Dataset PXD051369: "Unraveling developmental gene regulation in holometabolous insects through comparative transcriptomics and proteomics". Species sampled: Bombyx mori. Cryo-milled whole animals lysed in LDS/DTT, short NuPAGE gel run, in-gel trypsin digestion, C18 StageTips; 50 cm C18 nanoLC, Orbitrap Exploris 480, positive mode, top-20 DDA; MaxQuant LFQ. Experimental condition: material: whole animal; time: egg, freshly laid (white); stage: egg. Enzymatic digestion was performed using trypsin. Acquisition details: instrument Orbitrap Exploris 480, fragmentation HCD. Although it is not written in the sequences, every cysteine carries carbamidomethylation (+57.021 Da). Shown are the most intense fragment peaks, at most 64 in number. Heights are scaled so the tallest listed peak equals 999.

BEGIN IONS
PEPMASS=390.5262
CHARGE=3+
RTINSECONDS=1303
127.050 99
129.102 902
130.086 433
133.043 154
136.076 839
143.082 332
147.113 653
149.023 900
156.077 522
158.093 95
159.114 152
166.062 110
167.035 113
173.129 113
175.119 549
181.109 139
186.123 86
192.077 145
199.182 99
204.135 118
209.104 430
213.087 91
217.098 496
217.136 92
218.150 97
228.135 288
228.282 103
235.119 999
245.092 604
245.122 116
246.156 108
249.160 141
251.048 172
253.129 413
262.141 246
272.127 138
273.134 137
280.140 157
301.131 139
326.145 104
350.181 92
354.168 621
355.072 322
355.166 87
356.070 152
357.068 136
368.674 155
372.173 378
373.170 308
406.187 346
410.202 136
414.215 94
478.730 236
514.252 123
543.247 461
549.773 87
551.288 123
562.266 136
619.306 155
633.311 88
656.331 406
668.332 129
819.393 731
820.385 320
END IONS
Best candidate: AAAHYLHCAR (99%)
PTMs: only the fixed ones | Molecular formula: C50H76N18O13S | Calculated monoisotopic mass: 1168.5560 Da | Precursor mass error: +0.7 ppm | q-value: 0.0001 | From protein: Maestro heat-like repeat-containing protein family member 1 (A0A8R2LUN3) | Neutral mass: 1168.557 Da
Fragment ions: imm(C(cam)) (133.043); imm(Y) (136.076); b2 (143.082); y1-17 (158.093); y1 (175.119); a3 (186.123); y2 (246.156); y4(2+) (272.127); internal-AAH (280.140); y3 (406.187); y6(2+) (410.202); internal-HYL (414.215); y7(2+) (478.730); y8(2+) (514.252); y4 (543.247); y9(2+) (549.773); y5 (656.331); y6 (819.393)